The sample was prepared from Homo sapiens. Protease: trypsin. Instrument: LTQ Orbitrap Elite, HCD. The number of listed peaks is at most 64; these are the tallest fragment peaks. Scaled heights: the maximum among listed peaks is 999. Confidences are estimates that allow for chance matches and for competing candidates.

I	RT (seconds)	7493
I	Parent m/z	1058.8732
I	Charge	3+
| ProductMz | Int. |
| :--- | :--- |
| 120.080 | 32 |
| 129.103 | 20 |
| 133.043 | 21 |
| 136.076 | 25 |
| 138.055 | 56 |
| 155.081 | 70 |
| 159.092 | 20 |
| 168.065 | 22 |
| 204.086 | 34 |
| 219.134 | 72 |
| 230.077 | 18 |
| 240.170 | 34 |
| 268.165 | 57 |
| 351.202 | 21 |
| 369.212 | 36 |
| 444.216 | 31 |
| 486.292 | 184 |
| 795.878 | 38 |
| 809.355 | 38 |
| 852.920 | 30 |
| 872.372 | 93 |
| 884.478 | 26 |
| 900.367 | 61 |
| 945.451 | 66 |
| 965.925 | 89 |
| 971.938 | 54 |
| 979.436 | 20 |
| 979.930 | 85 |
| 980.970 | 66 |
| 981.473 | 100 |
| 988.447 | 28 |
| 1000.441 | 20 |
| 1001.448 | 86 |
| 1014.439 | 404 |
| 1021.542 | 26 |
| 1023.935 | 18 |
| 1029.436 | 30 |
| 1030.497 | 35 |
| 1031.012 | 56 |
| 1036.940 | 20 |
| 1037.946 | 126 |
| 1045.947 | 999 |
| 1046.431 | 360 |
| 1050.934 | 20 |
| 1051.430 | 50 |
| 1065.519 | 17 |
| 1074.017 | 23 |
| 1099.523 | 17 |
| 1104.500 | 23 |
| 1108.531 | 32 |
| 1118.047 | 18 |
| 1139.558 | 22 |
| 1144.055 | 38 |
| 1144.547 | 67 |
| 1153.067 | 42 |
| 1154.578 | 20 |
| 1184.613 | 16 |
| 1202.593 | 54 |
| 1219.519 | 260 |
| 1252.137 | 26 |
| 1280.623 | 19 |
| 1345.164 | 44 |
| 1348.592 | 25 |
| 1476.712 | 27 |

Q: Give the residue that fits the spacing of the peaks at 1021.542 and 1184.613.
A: A residue mass of 163.063, that of tyrosine (Y), matches the observed gap of 163.071.

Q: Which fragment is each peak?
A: 219.134 [y2], 486.292 [y5], 884.478 [b8], 1021.542 [b9], 1184.613 [b10], 1476.712 [b12], 795.878 [b14(2+)], 945.451 [b17(2+)], 980.970 [b18(2+)], 1030.497 [b19(2+)], 1074.017 [b20(2+)], 1153.067 [b22(2+)], 1202.593 [b23(2+)], 1252.137 [b24(2+)], 1280.623 [b25(2+)], 1345.164 [b26(2+)], 1065.519 [b20-NH3(2+)], 1108.531 [b21-H2O(2+)], 1144.055 [b22-H2O(2+)], 1144.547 [b22-NH3(2+)], 268.165 [int. PGI], 369.212 [int. PGIT], 136.076 [Imm-Y], 981.473 [b18(2+) isotope]

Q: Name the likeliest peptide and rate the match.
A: GRILTVEDHYYEGGIGEAVSSAVVGEPGITV, probability 99%